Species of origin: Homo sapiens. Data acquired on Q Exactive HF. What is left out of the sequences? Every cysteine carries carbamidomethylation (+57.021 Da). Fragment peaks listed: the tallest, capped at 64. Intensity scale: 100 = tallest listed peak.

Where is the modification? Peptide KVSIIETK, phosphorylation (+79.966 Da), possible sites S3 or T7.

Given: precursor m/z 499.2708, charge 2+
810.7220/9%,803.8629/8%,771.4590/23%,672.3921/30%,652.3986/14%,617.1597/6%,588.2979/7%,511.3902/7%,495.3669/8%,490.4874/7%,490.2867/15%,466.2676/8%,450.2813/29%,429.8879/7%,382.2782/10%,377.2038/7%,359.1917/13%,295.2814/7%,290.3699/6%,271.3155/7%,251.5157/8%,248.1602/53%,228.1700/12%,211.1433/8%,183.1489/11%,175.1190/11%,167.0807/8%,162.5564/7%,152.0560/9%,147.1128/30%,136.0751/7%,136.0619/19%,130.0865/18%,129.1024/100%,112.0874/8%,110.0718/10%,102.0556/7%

Take y2 at 248.1602, y3 at 377.2038 and y4 at 490.2867: this evidence fits S3 and not T7. The modification is located at S3, i.e. KVS(+79.97)IIETK.

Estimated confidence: very strong
Ions assigned: imm(E) (102.0556), y1-H2O (129.1024), y1-NH3 (130.0865), y1 (147.1128), b2-NH3 (211.1433), b2 (228.1700), y2 (248.1602), y3-H2O (359.1917), y3 (377.2038), prec-H3PO4²⁺ (450.2813), y4 (490.2867), b6-H3PO4 (652.3986), y6-H3PO4 (672.3921), y7-H3PO4 (771.4590)